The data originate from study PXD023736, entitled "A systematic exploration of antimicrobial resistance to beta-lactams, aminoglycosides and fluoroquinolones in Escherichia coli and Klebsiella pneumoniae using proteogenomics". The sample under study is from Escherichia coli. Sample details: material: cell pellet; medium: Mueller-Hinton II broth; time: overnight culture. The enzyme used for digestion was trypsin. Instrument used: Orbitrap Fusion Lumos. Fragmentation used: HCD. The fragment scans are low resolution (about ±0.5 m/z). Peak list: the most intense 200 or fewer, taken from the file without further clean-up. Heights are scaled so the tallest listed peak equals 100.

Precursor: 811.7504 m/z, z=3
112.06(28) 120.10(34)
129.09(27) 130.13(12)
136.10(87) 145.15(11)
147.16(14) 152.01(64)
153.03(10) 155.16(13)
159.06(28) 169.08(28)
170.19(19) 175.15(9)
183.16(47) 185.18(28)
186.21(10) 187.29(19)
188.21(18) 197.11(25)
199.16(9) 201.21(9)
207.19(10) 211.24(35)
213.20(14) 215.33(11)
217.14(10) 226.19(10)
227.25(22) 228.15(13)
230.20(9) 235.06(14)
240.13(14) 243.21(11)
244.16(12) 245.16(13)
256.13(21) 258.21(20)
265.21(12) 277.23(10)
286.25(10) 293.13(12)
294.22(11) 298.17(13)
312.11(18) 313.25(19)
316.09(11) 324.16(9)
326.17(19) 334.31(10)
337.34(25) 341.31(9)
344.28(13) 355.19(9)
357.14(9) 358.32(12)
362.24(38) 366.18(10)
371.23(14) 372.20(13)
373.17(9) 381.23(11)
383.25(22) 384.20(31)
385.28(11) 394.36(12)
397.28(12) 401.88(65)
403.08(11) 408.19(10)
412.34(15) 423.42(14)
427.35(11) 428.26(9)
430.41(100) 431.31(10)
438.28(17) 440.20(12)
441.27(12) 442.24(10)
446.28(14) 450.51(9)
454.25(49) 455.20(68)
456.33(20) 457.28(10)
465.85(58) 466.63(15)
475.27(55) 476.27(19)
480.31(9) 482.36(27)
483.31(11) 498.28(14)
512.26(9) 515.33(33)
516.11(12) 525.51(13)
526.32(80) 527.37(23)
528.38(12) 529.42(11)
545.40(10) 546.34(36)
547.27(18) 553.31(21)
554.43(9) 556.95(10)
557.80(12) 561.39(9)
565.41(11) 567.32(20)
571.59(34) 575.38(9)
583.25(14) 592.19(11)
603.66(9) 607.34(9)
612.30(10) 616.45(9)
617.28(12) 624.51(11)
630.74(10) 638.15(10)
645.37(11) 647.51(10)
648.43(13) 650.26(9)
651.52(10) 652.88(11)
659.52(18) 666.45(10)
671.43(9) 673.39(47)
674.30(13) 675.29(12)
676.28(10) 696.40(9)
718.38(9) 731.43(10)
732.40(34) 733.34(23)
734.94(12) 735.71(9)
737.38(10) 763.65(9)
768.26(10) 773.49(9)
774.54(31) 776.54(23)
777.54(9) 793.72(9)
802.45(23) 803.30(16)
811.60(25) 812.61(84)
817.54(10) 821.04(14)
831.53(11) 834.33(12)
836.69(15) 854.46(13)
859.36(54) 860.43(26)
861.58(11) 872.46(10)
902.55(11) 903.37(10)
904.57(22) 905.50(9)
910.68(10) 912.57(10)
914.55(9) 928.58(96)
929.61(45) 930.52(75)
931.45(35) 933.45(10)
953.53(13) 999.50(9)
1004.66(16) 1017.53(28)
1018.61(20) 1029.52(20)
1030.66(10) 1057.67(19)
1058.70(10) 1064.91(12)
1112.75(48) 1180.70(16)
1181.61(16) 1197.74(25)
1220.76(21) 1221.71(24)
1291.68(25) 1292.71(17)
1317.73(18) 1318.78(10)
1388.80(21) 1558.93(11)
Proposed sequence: [Delta:H(2)C(2)]-TQGAAAFEGAVIAYEPVWAIGTGK 0.90
Theoretical neutral mass: 2432.2376 Da; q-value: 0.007; Precursor neutral mass: 2432.229 Da; Stretches of unproven order: T1-Q2, E8-G9, G21-G23
Peak annotations: 147.16: y1; 362.24: y4; 475.27: y5; 546.34: y6; 732.40: y7; 831.53: y8; 928.58: y9; 1057.67: y10; 1291.68: y12; 256.13: b2; 313.25: b3; 384.20: b4; 455.20: b5; 526.32: b6; 673.39: b7; 859.36: b9; 430.41: b9^2+; 930.52: b10; 465.85: b10^2+; 1029.52: b11; 571.59: b12^2+; 607.34: b13^2+; 366.18: b4-18; 120.10: immonium F; 136.10: immonium Y; 159.06: immonium W; 385.28: b4 13C; 456.33: b5 13C; 476.27: y5 13C; 527.37: b6 13C; 674.30: b7 13C; 860.43: b9 13C; 929.61: y9 13C; 931.45: b10 13C; 1030.66: b11 13C; 1058.70: y10 13C; 1292.71: y12 13C